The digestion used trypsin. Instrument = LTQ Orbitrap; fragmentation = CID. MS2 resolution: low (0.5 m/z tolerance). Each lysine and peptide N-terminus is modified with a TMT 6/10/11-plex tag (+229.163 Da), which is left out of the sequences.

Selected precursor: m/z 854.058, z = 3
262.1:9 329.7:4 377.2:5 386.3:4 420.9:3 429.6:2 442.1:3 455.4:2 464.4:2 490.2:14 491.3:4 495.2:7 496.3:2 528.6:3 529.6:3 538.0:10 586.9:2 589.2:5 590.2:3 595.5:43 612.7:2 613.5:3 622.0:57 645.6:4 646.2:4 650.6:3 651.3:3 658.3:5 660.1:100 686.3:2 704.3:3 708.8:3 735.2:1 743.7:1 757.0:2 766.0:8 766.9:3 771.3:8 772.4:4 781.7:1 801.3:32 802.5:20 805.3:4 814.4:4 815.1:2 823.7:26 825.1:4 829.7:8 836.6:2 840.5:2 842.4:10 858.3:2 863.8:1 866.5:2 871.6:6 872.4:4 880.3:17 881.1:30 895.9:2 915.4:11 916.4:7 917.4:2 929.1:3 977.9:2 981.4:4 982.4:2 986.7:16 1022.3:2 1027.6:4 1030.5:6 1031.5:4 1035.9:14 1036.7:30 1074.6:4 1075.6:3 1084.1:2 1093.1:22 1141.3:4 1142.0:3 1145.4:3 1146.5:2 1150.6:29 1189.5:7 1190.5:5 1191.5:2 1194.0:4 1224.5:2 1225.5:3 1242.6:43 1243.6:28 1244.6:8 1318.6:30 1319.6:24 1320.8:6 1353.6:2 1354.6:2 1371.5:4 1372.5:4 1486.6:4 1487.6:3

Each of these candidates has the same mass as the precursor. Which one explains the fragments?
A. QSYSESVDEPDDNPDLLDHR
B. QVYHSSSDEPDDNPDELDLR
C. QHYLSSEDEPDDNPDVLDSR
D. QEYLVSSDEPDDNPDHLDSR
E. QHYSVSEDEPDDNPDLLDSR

C

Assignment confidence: 99%
Fragment ions: 262.1 = y2 | 377.2 = y3 | 490.2 = y4 | 589.2 = y5 | 704.3 = y6 | 801.3 = y7 | 915.4 = y8 | 1030.5 = y9 | 1145.4 = y10 | 1242.6 = y11 | 622.0 = y11(2+) | 1371.5 = y12 | 1486.6 = y13 | 495.2 = b2 | 658.3 = b3 | 329.7 = b3(2+) | 771.3 = b4 | 386.3 = b4(2+) | 1074.6 = b7 | 538.0 = b7(2+) | 1189.5 = b8 | 595.5 = b8(2+) | 1318.6 = b9 | 660.1 = b9(2+) | 766.0 = b11(2+) | 823.7 = b12(2+) | 880.3 = b13(2+) | 929.1 = b14(2+) | 986.7 = b15(2+) | 1035.9 = b16(2+) | 1225.5 = y11-17 | 1353.6 = y12-18 | 491.3 = y4 13C | 496.3 = b2 13C | 590.2 = y5 13C | 772.4 = b4 13C | 802.5 = y7 13C | 916.4 = y8 13C | 1031.5 = y9 13C | 1075.6 = b7 13C | 1146.5 = y10 13C | 1190.5 = b8 13C | 1243.6 = y11 13C | 1319.6 = b9 13C | 1354.6 = y12-18 13C | 1487.6 = y13 13C